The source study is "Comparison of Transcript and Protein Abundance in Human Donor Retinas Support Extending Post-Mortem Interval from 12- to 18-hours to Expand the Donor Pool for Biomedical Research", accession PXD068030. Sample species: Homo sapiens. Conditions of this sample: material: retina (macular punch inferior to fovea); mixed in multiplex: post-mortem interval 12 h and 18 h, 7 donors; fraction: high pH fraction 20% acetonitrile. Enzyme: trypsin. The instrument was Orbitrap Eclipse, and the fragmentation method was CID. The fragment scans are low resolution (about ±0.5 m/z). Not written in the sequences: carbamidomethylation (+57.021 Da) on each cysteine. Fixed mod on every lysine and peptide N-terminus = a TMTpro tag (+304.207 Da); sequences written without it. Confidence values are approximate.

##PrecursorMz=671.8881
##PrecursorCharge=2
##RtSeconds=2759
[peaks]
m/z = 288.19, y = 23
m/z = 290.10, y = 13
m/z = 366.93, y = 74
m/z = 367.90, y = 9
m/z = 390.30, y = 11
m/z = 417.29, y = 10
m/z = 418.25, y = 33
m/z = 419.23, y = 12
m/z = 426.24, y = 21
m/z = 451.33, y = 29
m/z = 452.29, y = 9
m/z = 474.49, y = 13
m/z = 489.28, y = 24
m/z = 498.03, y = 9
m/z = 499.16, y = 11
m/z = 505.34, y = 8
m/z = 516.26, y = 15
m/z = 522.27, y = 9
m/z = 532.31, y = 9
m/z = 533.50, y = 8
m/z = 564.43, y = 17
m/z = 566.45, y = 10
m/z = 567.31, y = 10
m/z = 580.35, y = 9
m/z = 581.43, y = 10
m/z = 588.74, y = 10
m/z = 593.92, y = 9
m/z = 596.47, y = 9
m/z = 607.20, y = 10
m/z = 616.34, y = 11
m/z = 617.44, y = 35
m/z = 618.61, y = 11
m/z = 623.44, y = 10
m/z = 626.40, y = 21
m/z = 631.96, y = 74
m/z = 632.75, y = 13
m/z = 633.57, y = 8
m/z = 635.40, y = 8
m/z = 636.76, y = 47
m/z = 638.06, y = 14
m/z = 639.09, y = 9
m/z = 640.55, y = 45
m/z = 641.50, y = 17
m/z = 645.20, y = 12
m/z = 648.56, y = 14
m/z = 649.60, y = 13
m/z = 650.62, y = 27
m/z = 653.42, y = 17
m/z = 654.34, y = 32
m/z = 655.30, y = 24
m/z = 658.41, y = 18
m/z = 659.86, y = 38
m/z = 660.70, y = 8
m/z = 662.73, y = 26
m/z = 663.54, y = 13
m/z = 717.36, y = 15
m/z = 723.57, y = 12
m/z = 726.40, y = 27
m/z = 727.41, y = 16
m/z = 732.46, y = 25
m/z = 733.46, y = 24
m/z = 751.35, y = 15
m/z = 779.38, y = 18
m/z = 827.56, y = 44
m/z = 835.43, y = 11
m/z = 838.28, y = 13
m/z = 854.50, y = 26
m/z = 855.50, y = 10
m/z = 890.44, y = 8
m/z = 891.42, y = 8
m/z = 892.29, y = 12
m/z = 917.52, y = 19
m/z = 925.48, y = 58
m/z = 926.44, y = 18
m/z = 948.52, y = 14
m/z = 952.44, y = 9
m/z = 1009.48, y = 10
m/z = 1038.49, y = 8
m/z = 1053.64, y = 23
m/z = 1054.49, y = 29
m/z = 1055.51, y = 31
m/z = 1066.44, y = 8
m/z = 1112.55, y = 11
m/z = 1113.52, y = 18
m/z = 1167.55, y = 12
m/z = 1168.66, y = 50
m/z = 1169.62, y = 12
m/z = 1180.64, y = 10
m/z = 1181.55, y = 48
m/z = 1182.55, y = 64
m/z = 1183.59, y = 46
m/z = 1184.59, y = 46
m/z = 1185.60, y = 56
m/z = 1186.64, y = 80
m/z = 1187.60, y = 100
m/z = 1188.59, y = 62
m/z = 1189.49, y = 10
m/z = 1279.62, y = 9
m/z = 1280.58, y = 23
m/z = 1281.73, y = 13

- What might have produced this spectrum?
  LAGAPLPEDR, 99%

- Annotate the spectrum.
  290.10,y(2)
390.30,a(1)
418.25,b(1)
419.23,y(3)
489.28,b(2)
516.26,y(4)
617.44,b(4)
618.61,b(4) isotope
726.40,y(6)
727.41,y(6) isotope
779.38,y(7)-18
827.56,b(6)
854.50,y(8)
855.50,y(8) isotope
925.48,y(9)
926.44,y(9) isotope
1053.64,b(8)
1168.66,b(9)
1169.62,b(9) isotope